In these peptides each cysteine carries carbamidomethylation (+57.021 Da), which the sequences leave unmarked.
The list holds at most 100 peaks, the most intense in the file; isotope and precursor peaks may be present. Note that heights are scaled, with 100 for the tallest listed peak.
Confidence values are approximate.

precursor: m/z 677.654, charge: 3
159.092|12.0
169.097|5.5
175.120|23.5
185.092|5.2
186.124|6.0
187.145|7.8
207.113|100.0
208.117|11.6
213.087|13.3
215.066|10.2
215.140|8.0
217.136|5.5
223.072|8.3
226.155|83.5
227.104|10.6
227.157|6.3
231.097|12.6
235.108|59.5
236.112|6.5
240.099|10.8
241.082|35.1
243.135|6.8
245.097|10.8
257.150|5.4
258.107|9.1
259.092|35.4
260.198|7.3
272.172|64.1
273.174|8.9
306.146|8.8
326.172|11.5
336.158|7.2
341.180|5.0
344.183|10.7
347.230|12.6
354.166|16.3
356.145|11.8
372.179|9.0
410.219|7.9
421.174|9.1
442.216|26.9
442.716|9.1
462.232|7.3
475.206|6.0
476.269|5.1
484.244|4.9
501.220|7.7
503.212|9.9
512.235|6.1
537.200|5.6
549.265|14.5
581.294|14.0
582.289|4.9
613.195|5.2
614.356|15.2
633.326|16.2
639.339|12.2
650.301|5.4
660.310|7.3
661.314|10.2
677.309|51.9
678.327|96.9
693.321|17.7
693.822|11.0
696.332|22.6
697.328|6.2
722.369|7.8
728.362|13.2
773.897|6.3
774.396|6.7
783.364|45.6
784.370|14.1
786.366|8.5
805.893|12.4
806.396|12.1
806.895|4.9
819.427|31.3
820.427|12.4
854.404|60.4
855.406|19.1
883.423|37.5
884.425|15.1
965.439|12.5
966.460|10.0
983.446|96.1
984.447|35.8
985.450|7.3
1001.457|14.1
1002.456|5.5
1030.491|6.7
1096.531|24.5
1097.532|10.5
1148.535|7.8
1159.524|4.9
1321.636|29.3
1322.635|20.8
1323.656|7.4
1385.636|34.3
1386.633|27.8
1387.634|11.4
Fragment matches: 260.198 -> y2 +LK; 347.230 -> y3 +S; 476.269 -> y4 +E; 639.339 -> y5 +Y; 786.366 -> y6 +M(+15.99); 883.423 -> y7 +P; 442.216 -> y7 2+; 1030.491 -> y8 +F; 1159.524 -> y9 +E; 1385.636 -> y11 +PE; 693.321 -> y11 2+; 805.893 -> y13 2+ +PK; 235.108 -> b2 +YA; 306.146 -> b3 +A; 421.174 -> b4 +D; 1001.457 -> b9; 1148.535 -> b10 +F; 722.369 -> y6-CH4SO; 819.427 -> y7-CH4SO; 410.219 -> y7-CH4SO 2+; 1321.636 -> y11-CH4SO; 773.897 -> y13-CH4SO 2+; 854.404 -> b8-H2O; 983.446 -> b9-H2O; 207.113 -> a2; 258.107 -> internal AAD; 341.180 -> internal DPK; 356.145 -> internal PEE; 484.244 -> internal KPEE; 503.212 -> internal PEEF; 537.200 -> internal PM(+15.99)YE; 581.294 -> internal PKPEE; 728.362 -> internal PKPEEF; 208.117 -> a2 isotope; 236.112 -> b2 isotope; 442.716 -> y7 2+ isotope; 693.822 -> y11 2+ isotope; 774.396 -> y13-CH4SO 2+ isotope; 806.396 -> y13 2+ isotope; 806.895 -> y13 2+ 2nd isotope; 820.427 -> y7-CH4SO isotope; 855.406 -> b8-H2O isotope; 884.425 -> y7 isotope; 984.447 -> b9-H2O isotope; 985.450 -> b9-H2O 2nd isotope; 1002.456 -> b9 isotope; 1322.635 -> y11-CH4SO isotope; 1386.633 -> y11 isotope; 1387.634 -> y11 2nd isotope
Candidates, best first:
1. YAADPKPEEFPM(+15.99)YESLK | almost certain
Modifications: oxidation on M12 | Intensity explained: 52% | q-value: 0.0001 | Organism: Bombyx mori | Measured neutral mass: 2029.940 Da

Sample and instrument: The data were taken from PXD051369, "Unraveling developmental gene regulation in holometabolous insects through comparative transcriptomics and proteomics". In terms of species, the sample is from Bombyx mori. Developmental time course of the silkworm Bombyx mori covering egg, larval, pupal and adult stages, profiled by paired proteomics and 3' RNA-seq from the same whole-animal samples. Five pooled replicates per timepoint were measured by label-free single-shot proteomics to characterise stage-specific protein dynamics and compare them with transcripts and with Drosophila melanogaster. Sample details: material: whole animal; time: egg, freshly laid (white); stage: egg. Digestion: trypsin. Peptides were fragmented with HCD and the spectra were recorded on Orbitrap Exploris 480.